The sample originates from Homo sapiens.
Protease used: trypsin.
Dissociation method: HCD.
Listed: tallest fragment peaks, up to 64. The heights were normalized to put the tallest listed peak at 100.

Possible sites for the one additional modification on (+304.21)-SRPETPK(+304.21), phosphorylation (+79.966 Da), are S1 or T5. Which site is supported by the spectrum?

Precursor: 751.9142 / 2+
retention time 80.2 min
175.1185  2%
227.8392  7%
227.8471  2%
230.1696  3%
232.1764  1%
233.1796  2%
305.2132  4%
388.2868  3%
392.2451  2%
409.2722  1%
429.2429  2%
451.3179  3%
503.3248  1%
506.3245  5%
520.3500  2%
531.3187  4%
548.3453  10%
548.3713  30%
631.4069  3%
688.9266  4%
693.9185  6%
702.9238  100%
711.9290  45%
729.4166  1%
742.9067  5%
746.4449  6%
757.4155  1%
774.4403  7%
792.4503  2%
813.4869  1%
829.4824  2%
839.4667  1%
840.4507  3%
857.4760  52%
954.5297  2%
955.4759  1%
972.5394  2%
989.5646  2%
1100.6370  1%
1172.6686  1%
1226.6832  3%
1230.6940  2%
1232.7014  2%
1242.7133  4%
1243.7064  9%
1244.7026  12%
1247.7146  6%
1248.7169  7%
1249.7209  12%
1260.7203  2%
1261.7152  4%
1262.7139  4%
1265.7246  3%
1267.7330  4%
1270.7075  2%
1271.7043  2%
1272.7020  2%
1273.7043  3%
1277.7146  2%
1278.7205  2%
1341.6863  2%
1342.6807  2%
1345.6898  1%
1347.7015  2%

Compatible with b1 at 392.2451, b2 at 548.3453 and b4 at 774.4403: T5. Not compatible: S1. It is on T5, making the peptide (+304.21)-SRPET(+79.97)PK(+304.21).

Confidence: near certain, 99%
Annotation: 451.3179 -> y1 +K(+304.21), 548.3713 -> y2 +P, 392.2451 -> b1 +(+304.21)-S, 548.3453 -> b2 +R, 774.4403 -> b4 +PE, 631.4069 -> y3-H3PO4, 531.3187 -> b2-NH3, 757.4155 -> b4-NH3, 857.4760 -> b5-H3PO4, 429.2429 -> b5-H3PO4++, 954.5297 -> b6-H3PO4, 520.3500 -> a2, 746.4449 -> a4, 702.9238 -> prec-H3PO4++, 742.9067 -> prec-H2O++, 305.2132 -> tag ion